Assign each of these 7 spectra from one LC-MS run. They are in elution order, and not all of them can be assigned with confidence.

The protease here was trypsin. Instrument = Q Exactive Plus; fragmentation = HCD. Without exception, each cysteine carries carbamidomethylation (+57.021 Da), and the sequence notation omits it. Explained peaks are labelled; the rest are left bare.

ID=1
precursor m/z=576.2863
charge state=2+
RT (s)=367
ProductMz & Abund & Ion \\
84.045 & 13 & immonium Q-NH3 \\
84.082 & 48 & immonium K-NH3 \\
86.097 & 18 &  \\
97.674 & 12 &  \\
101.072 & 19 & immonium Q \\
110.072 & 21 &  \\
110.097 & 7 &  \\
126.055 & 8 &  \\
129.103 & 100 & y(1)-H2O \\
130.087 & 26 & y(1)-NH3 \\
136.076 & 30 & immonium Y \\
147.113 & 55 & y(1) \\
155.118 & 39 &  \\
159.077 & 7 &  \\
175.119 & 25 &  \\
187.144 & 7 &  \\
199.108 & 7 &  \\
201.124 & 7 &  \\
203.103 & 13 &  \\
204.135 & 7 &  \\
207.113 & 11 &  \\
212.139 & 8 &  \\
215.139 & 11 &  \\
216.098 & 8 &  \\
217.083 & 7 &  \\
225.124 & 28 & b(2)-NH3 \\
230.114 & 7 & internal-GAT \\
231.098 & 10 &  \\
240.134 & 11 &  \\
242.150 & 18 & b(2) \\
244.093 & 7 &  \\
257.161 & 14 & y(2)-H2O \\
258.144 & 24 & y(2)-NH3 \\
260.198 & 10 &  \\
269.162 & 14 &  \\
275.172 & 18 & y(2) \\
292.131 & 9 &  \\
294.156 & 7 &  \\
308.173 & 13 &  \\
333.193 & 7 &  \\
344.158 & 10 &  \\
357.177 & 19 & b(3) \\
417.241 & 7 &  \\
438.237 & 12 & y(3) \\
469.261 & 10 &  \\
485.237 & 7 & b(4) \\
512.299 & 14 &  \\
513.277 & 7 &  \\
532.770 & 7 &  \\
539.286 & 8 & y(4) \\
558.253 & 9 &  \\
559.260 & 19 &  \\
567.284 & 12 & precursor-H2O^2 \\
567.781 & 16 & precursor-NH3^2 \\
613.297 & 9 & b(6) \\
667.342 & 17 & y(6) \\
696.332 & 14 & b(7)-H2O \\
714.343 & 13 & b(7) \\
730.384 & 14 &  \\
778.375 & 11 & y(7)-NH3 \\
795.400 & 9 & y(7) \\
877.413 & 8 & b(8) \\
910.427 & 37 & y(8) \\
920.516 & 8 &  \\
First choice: [+26.0157]-SKDQGATYQK
ID confidence: 85%
Competing matches: -
Mods: an acetaldehyde adduct on the N-terminus; Precursor error: -3.3 ppm; Matched intensity: 59%; Backbone bonds with an ion: 7 of 9; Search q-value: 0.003; Measured neutral mass: 1150.558 Da; Order not fixed by the main ion series: S1-K2, G5-A6

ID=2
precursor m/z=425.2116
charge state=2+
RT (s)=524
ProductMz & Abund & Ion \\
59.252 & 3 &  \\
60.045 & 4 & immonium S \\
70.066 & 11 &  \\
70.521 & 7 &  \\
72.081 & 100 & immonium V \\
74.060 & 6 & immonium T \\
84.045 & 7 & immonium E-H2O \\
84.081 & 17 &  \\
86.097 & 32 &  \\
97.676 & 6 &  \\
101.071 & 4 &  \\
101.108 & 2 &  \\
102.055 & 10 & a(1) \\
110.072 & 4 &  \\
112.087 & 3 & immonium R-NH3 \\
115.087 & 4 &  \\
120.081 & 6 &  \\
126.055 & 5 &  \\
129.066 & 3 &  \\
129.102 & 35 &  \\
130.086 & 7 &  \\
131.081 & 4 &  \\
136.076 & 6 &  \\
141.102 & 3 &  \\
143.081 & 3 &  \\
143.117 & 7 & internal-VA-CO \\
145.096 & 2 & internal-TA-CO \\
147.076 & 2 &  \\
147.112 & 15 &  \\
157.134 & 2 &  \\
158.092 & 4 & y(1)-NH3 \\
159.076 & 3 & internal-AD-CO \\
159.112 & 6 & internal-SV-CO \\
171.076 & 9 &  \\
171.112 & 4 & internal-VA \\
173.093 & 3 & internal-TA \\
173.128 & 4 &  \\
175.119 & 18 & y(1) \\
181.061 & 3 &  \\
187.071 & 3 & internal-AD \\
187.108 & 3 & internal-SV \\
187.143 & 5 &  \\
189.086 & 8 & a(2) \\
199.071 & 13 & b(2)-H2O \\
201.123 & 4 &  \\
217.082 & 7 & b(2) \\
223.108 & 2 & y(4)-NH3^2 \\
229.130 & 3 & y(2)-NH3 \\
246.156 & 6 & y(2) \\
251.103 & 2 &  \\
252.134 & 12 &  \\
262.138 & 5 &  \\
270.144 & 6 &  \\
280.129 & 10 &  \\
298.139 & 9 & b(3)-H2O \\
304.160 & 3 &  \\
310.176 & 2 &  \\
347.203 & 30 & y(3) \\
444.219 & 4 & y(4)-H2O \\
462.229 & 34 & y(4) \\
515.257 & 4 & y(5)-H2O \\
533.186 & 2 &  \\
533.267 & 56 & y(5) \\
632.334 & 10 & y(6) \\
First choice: ESVADTAR as its M+1 isotope
ID confidence: 99%
Competing matches: -
Mods: none; Matched intensity: 60%; Backbone bonds with an ion: 6 of 7; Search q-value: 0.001; Measured neutral mass: 848.409 Da (M+1 peak); Order not fixed by the main ion series: E1-S2

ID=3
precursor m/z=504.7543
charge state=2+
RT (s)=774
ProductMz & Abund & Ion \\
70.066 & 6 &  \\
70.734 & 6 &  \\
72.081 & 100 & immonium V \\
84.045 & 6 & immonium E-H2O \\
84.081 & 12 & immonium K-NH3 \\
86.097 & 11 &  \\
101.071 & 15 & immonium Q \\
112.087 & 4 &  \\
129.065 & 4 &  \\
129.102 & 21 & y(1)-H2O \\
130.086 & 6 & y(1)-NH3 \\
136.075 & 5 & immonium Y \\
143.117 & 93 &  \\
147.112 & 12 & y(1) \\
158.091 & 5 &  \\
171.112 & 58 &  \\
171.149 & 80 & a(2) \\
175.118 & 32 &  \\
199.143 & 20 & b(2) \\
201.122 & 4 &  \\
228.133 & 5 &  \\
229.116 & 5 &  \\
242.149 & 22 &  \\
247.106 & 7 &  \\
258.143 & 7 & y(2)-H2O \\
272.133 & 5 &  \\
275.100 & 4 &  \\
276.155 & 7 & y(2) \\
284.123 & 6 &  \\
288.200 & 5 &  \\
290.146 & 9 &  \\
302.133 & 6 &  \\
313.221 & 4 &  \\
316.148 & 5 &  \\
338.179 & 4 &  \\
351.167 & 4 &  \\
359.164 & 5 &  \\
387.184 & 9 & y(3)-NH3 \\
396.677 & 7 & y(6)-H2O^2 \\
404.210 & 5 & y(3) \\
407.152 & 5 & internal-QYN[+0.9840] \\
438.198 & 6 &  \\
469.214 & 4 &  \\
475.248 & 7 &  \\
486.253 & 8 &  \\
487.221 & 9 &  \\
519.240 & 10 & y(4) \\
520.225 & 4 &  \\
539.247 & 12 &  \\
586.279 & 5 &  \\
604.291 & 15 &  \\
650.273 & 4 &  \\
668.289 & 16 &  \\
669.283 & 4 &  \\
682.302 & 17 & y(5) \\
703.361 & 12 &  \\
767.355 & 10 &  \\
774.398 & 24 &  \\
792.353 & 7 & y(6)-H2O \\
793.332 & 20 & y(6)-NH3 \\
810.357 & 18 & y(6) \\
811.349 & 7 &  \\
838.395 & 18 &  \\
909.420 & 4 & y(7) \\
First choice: VVQYN[+0.9840]QEK
ID confidence: 95%
Competing matches: -
Mods: deamidation on N5; Precursor error: +1.7 ppm; Matched intensity: 45%; Backbone bonds with an ion: 7 of 7; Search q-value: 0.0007; Measured neutral mass: 1007.494 Da; Order not fixed by the main ion series: none

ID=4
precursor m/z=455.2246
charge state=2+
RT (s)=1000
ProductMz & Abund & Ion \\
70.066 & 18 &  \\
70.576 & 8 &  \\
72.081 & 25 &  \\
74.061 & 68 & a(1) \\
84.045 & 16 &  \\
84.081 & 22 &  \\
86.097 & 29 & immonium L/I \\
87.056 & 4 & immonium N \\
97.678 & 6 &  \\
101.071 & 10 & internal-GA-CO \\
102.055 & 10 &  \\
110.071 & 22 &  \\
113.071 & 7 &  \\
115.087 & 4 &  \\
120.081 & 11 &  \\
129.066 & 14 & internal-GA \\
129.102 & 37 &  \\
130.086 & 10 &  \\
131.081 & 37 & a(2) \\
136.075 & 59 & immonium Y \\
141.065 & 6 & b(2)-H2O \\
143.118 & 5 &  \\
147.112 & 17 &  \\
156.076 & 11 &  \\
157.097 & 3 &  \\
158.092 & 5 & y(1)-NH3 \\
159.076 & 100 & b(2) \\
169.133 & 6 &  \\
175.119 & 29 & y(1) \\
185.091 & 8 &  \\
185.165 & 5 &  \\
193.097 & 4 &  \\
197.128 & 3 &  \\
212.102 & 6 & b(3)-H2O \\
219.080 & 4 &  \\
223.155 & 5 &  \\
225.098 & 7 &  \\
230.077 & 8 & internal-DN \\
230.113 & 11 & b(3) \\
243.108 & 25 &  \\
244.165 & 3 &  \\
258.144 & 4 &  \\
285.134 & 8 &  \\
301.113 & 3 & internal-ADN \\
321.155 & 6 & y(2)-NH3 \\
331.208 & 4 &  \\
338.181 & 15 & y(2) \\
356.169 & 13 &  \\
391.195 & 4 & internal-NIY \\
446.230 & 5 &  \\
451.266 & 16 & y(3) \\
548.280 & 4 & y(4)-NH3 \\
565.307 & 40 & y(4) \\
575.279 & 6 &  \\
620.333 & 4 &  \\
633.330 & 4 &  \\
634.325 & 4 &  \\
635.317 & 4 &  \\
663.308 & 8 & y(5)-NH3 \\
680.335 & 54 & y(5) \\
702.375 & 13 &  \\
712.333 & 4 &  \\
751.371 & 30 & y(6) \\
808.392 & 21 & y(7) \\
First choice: TGADNIYR
ID confidence: 99%
Competing matches: -
Mods: none; Precursor error: -0.6 ppm; Matched intensity: 61%; Backbone bonds with an ion: 7 of 7; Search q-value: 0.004; Measured neutral mass: 908.435 Da; Peptide ends: one end was not made by the enzyme; Order not fixed by the main ion series: none

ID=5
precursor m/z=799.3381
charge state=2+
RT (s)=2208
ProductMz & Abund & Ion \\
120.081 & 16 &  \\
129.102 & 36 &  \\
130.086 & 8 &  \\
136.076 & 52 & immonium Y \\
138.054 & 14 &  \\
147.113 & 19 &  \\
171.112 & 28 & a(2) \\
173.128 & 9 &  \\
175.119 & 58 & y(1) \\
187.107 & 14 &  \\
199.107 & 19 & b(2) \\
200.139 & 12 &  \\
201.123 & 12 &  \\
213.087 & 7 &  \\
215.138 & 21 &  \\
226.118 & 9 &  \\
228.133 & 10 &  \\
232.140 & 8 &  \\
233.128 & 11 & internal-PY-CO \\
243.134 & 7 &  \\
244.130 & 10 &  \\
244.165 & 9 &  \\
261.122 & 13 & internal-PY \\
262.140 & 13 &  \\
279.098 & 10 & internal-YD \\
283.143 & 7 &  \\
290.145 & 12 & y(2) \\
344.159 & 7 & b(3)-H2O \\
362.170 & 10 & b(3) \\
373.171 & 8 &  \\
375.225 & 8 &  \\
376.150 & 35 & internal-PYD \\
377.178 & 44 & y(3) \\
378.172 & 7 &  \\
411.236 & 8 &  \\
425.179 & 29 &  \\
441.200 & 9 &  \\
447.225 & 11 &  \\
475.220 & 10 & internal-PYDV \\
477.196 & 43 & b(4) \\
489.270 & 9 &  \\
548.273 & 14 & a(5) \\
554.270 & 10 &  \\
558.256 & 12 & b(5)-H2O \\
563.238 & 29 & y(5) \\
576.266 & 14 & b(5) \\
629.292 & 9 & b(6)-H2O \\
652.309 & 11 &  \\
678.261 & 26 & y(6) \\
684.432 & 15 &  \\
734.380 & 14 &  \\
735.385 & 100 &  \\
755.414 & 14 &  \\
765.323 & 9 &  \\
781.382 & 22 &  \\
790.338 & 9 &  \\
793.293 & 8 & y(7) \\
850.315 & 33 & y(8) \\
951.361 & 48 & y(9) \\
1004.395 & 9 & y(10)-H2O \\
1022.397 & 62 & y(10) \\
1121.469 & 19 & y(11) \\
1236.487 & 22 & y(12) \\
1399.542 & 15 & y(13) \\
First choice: TPYDVATGN[+0.9840]DADSDR
ID confidence: 99%
Competing matches: -
Mods: deamidation on N9; Precursor error: +4.8 ppm; Matched intensity: 56%; Backbone bonds with an ion: 12 of 14; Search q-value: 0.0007; Measured neutral mass: 1596.662 Da; Order not fixed by the main ion series: T1-P2, A11-D12

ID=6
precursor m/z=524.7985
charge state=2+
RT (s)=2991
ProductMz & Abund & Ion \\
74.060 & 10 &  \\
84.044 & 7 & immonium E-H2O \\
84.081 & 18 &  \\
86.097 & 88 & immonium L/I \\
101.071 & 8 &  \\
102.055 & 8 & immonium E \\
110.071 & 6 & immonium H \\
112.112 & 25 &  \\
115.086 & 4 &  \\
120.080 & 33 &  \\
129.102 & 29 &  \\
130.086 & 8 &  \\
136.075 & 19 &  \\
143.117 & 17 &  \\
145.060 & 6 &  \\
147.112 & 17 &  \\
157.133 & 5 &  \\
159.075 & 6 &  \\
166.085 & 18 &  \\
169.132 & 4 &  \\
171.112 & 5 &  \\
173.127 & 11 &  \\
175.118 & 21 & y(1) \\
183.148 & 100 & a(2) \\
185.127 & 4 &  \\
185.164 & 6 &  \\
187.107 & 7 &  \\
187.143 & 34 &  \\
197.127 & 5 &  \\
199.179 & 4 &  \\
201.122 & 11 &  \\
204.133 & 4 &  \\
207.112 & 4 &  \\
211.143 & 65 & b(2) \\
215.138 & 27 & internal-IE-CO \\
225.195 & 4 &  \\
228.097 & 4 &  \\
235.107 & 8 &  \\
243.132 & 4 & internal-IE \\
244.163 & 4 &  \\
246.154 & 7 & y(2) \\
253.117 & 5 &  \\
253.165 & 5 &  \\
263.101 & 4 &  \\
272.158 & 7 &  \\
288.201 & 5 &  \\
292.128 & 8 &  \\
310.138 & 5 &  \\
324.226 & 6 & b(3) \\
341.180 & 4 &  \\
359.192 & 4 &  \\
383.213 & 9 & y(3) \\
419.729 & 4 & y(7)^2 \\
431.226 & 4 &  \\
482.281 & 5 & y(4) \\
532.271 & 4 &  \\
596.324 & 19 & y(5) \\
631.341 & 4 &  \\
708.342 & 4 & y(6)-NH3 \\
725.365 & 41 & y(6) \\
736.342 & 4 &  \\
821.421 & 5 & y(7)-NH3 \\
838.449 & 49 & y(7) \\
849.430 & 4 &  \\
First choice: [+26.0157]-ALIENVHAR
ID confidence: 70%
Competing matches: -
Measured neutral mass: 1047.582 Da

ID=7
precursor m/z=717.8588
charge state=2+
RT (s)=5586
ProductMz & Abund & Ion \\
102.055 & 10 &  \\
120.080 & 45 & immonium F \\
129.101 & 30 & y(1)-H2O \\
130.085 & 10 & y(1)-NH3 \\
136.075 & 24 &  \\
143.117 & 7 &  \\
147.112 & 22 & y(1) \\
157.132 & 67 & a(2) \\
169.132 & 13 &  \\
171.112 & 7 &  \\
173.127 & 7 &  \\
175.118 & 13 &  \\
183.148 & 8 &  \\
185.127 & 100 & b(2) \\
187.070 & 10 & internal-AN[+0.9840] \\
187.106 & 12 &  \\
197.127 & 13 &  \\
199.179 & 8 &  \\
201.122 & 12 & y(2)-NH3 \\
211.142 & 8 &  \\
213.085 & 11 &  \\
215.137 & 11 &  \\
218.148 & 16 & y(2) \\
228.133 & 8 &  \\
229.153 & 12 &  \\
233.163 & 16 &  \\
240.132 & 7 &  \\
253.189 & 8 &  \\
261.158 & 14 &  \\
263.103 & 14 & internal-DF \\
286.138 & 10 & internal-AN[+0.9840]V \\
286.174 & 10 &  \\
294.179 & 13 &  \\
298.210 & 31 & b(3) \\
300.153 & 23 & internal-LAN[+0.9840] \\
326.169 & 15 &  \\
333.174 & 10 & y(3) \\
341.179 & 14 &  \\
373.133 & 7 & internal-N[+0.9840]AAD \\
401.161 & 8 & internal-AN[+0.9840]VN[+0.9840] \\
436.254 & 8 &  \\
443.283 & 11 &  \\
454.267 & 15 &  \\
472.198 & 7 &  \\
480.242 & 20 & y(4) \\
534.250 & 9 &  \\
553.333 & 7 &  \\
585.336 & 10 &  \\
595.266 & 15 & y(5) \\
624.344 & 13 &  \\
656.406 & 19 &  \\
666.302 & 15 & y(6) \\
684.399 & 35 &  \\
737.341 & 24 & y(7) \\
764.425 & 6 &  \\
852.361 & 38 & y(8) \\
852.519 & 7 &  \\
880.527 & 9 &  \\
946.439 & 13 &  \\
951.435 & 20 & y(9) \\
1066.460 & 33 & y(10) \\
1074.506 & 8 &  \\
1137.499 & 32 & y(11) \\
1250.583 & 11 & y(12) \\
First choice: ALLAN[+0.9840]VN[+0.9840]AADFDAK
ID confidence: 99%
Competing matches: -
Mods: deamidation on N5 and deamidation on N7; Precursor error: -0.5 ppm; Matched intensity: 58%; Backbone bonds with an ion: 12 of 13; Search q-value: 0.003; Measured neutral mass: 1433.703 Da; Order not fixed by the main ion series: A1-L2